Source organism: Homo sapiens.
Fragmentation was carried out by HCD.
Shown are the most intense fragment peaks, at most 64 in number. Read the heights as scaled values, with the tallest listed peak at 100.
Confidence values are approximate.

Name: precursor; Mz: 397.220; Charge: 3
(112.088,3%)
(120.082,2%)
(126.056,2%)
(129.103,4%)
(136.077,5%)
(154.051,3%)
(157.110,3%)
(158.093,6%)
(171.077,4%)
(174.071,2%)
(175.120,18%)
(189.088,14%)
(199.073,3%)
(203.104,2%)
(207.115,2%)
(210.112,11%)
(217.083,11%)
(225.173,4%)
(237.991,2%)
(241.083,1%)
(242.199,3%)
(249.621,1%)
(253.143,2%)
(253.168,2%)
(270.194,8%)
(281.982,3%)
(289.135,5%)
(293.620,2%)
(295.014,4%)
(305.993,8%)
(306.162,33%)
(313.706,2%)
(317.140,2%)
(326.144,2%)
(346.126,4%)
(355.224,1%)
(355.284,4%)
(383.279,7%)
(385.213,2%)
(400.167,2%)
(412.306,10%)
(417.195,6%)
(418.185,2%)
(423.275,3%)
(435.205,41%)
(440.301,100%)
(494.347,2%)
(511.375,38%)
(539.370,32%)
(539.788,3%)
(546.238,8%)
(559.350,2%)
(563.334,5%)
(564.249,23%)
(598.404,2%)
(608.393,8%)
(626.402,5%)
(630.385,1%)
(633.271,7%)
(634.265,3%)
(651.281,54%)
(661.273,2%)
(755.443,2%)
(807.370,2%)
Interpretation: RILGVSEEMR
Match probability: 0.99
Mods: none; Formula: C49H88N16O16S; Species: Homo sapiens; Neutral mass: 1188.638 Da
Annotated peaks:
112.088 R-NH3 immonium
157.110 y1-H2O
158.093 y1-NH3
175.120 y1
189.088 int. SE-CO
199.073 int. SE-H2O
217.083 int. SE
242.199 a2
253.168 b2-NH3
270.194 b2
289.135 y2-NH3
306.162 y2
313.706 b6++
317.140 y5-H2O++
326.144 y5++
346.126 int. SEE
355.284 a3
383.279 b3
412.306 a4
417.195 y3-H2O
423.275 b4-NH3
435.205 y3
440.301 b4
511.375 a5
539.370 b5
546.238 y4-H2O
564.249 y4
598.404 a6
608.393 b6-H2O
626.402 b6
633.271 y5-H2O
651.281 y5
755.443 b7
807.370 y7